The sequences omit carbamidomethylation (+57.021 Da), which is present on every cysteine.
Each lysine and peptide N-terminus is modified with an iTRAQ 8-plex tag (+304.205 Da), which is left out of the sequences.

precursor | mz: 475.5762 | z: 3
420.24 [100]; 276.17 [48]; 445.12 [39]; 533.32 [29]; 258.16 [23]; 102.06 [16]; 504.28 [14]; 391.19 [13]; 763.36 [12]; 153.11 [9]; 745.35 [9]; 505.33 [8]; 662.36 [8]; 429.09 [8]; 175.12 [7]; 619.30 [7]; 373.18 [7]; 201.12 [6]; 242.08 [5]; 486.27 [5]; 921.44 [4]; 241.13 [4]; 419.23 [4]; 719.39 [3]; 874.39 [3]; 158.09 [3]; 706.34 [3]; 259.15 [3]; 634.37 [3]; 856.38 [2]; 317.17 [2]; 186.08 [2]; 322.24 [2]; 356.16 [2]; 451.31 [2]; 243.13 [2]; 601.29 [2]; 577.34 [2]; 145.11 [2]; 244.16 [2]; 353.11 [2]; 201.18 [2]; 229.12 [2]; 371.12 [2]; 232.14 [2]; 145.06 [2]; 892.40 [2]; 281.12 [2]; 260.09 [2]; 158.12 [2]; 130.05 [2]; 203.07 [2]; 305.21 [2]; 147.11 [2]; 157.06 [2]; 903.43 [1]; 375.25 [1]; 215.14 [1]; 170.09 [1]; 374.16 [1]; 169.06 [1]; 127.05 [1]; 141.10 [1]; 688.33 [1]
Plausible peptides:
1. DLEGSDIDTR: confident
Mods: only the fixed ones; Theoretical neutral mass: 1423.7098 Da; Stretches of unproven order: none
Peak labels:
* 175.12 = y1
* 276.17 = y2
* 391.19 = y3
* 504.28 = y4
* 619.30 = y5
* 706.34 = y6
* 763.36 = y7
* 892.40 = y8
* 420.24 = b1
* 533.32 = b2
* 662.36 = b3
* 719.39 = b4
* 921.44 = b6
* 158.09 = y1-17
* 258.16 = y2-18
* 373.18 = y3-18
* 486.27 = y4-18
* 601.29 = y5-18
* 688.33 = y6-18
* 745.35 = y7-18
* 874.39 = y8-18
* 903.43 = b6-18
* 505.33 = a2
* 634.37 = a3
* 127.05 = int. GS-18
* 145.06 = int. GS
* 201.12 = int. DI-28
* 203.07 = int. SD
* 215.14 = int. LE-28
* 229.12 = int. DI
* 242.08 = int. GSD-18
* 243.13 = int. LE
* 260.09 = int. GSD
* 102.06 = imm E
* 305.21 = whole tag

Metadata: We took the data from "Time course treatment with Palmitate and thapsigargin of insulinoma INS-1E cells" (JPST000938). Organism(s): Rattus rattus. Experimental condition: material: INS-1E insulinoma cells; strain: INS-1E. The peptides result from digestion with trypsin. The instrument in this experiment was LTQ Orbitrap Velos; ions were fragmented by HCD.